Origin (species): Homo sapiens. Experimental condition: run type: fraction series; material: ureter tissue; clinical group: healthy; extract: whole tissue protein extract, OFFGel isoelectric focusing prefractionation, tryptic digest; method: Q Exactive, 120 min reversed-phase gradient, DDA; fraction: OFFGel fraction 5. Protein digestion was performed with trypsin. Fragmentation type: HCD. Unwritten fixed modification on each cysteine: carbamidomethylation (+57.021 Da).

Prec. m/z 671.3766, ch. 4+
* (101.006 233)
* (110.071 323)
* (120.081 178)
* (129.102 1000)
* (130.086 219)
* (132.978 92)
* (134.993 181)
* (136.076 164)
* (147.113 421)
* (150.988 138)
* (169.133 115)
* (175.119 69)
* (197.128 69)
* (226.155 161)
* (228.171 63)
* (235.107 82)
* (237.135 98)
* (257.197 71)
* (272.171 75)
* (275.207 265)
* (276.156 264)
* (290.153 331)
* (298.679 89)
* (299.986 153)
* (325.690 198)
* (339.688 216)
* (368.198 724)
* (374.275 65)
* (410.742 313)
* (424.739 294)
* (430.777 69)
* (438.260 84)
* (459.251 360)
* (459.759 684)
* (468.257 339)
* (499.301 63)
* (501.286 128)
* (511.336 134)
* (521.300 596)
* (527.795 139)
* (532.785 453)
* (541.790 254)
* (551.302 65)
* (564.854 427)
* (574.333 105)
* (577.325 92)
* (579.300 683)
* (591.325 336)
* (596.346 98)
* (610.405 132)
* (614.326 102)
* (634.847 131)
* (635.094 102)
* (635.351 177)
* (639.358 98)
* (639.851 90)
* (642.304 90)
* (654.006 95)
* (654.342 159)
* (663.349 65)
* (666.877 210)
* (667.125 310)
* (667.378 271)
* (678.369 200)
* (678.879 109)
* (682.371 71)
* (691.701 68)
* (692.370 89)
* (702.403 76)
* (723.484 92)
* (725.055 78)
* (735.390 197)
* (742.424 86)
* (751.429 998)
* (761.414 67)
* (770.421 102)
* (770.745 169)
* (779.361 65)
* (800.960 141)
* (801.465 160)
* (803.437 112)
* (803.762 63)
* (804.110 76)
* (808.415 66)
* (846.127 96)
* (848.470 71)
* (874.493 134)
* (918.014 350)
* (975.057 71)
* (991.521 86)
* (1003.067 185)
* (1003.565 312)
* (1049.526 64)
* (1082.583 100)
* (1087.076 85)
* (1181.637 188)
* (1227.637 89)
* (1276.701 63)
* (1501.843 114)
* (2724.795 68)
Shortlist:
#1 LRN(deam)GHVGISFVPKETGEHLVHVKK - 99%
Chemical formula: C121H196N36O33 | Monoisotopic mass: 2681.4766 Da | Error: +0.3 ppm | Explained intensity: 66% | Backbone bonds with an ion: 17 of 23 | Protein: Filamin-A (FLNA, P21333) | Species: Homo sapiens | Observed mass: 2681.477 Da | Stretches of unproven order: L1-H5, T15-E17
Peak labels:
y1-H2O	129.102
y13++	751.429
b7++	368.198
b5	579.300
b10-H2O++	532.785
y1	147.113
b9-H2O++	459.251
y16++	918.014
b9++	468.257
b11++	591.325
b5++	290.153
immonium H	110.071
y18++ M+1	1003.565
prec-NH3++++	667.125
b8++	424.739
prec-NH3++++ M+1	667.378
y2	275.207
b10++	541.790
y1-NH3	130.086
b6++	339.688
prec-H2O++++	666.877
b6	678.369
b7	735.390
b11	1181.637
y18++	1003.067
immonium F	120.081
internal PK	226.155
y14++ M+1	801.465
b18+++ M+1	654.342
y14++	800.960
y4	511.336
y15++	874.493
y5	610.405
y13+++	501.286
internal VP-CO	169.133
y13	1501.843
b22+++	803.437
y10++	574.333
b10	1082.583
internal HV	237.135
b23+++	846.127
b18+++	654.006
y6	723.484
b12++	639.851
y13-H2O++	742.424
internal SF	235.107
b8	848.470
y2-H2O	257.197
internal VP	197.128
y7++	430.777
b19+++	691.701
a5	551.302
y3	374.275
y11	1276.701
internal VK	228.171